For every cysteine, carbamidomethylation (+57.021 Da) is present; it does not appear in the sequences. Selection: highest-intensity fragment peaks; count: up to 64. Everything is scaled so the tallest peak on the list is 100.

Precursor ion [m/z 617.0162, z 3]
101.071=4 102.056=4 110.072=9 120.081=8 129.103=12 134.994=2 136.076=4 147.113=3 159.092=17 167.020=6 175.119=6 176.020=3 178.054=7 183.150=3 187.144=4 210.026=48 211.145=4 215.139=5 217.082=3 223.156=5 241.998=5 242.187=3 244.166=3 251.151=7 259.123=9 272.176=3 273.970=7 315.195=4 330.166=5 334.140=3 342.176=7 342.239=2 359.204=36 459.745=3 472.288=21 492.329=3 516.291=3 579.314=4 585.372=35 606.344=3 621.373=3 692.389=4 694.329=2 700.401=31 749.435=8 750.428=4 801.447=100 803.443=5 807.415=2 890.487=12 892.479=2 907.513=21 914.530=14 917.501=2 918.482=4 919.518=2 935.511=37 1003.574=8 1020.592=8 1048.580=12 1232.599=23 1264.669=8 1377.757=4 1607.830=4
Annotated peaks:
- y1, 175.119
- y3, 359.204
- y4, 472.288
- y5, 585.372
- y6, 700.401
- y7, 801.447
- y8, 914.530
- b2, 242.187
- b4, 492.329
- b5, 621.373
- b6, 749.435
- b7, 935.511
- b10, 1264.669
- b11, 1377.757
- y3-NH3, 342.176
- b7-H2O, 917.501
- b7-NH3, 918.482
- b7-NH3 2+, 459.745
- b8-NH3 2+, 516.291
- a7, 907.513
- internal LP-CO, 183.150
- internal IT-CO, 187.144
- internal LP, 211.145
- internal IT, 215.139
- internal TD, 217.082
- internal HI-CO, 223.156
- internal HI, 251.151
- internal ITD, 330.166
- imm Q, 101.071
- imm E, 102.056
- imm H, 110.072
- imm W, 159.092
ID: LKHIEQWITDLLPSR (98%)
Mods: none; Explained intensity: 65%; Observed mass: 1848.027 Da; Order taken from the database: L1-K2, H3-I4, P13-S14

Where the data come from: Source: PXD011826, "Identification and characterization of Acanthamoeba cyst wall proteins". The sample material stems from Acanthamoeba castellanii str. Neff. Cysts bead-beaten, cyst walls purified on Percoll gradient and membrane filtration, reduced, alkylated, trypsin or chymotrypsin digestion; C18 nanoUPLC, 2-40% ACN gradient 40 or 90 min, Q Exactive or Q Exactive HF, data-dependent. Sample details: strain: Neff; material: purified mature cyst walls. Peptides were generated by digestion with trypsin.